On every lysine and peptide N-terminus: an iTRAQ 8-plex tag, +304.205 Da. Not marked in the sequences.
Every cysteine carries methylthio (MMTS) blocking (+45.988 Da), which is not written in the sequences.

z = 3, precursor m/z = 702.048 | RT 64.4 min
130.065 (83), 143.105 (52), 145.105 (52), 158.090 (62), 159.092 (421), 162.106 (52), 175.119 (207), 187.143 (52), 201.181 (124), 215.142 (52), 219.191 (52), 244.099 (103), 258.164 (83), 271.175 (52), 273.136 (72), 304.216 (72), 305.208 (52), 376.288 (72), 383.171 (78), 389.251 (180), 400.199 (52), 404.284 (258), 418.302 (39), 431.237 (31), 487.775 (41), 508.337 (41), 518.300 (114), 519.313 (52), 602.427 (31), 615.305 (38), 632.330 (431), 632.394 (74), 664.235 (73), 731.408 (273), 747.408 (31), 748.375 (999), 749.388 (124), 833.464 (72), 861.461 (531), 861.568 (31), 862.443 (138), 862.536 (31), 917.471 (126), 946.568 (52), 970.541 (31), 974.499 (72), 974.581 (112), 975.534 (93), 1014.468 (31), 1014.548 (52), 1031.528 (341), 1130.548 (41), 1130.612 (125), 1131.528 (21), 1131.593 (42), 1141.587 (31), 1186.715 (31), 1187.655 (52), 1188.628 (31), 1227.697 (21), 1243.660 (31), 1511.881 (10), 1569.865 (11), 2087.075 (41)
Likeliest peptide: VNDDIIVNWVNETLR
Confidence in the match: high, 99%
Calculated monoisotopic mass: 2103.1267 Da
Explained intensity: 65%
Observed mass: 2103.122 Da
Residues whose order the peaks leave open: N2-D4, T13-L14
What each peak is: 748.375: b4, 861.461: b5, 632.330: y5, 159.092: imm W, 1031.528: y8, 731.408: y6, 404.284: b1, 175.119: y1, 389.251: y3, 917.471: y7, 1130.612: y9, 518.300: y4, 376.288: a1, 833.464: a5, 158.090: y1-NH3, 1187.655: b8, 271.175: y2-NH3, 400.199: internal VNW, 615.305: y5-NH3, 1243.660: y10

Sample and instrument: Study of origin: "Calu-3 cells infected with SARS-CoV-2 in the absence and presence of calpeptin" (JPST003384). The sample was obtained from Homo sapiens. The sample: strain: Calu-3; material: cells. The peptides result from digestion with trypsin. Instrument used: TripleTOF 5600.